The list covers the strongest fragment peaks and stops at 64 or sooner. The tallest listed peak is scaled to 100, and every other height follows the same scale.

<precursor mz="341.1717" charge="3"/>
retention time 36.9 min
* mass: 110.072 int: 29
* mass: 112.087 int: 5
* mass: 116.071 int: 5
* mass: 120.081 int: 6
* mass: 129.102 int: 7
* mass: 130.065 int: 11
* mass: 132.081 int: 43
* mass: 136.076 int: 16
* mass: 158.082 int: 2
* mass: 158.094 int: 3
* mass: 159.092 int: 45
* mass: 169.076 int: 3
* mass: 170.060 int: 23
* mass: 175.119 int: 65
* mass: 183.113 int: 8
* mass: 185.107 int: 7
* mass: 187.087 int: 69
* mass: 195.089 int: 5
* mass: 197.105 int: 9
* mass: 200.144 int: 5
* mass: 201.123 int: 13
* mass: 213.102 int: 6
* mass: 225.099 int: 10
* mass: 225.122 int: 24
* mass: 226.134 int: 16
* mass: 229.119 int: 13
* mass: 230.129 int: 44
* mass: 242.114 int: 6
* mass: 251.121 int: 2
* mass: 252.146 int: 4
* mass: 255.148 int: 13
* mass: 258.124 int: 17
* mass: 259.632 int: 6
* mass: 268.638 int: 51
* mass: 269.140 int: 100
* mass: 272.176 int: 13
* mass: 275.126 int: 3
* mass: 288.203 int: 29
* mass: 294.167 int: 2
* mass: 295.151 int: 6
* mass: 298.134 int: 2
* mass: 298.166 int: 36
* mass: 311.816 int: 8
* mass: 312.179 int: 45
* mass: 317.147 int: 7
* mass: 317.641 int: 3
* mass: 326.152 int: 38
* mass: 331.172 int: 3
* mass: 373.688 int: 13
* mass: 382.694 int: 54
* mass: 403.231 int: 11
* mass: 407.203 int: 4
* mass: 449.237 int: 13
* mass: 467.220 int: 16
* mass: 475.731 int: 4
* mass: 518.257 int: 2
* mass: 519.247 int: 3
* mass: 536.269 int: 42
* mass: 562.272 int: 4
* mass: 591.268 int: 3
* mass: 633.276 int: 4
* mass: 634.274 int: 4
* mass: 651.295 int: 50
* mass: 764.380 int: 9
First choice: AWLDSHHR
Match confidence: 0.99
Modifications: none | Monoisotopic mass: 1020.4890 Da | Error: +4.2 ppm | Intensity explained: 58% | Backbone bonds with an ion: 7 of 7 | Protein's organism: Homo sapiens | Precursor neutral mass: 1020.493 Da | Order not shown by the fragments: none
Peaks accounted for: 110.07 immonium H; 112.09 immonium R-17; 158.09 y1-17; 159.09 immonium W; 175.12 y1; 197.11 internal-SH-28; 201.12 internal-LD-28; 225.10 internal-SH; 225.12 y3^2+; 229.12 internal-LD; 230.13 a2; 258.12 b2; 259.63 y4-18^2+; 268.64 y4^2+; 275.13 internal-HH; 294.17 y2-18; 295.15 y2-17; 312.18 y2; 317.15 y5-18^2+; 317.64 y5-17^2+; 326.15 y5^2+; 373.69 y6-18^2+; 382.69 y6^2+; 449.24 y3; 467.22 y7-17^2+; 475.73 y7^2+; 518.26 y4-18; 519.25 y4-17; 536.27 y4; 634.27 y5-17; 651.30 y5; 764.38 y6

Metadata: The sample is from Homo sapiens. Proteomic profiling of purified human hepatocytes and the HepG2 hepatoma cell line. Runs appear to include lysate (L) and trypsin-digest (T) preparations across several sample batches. Conditions of this sample: method: Q Exactive, LC-MS/MS. Method used for fragmentation: HCD.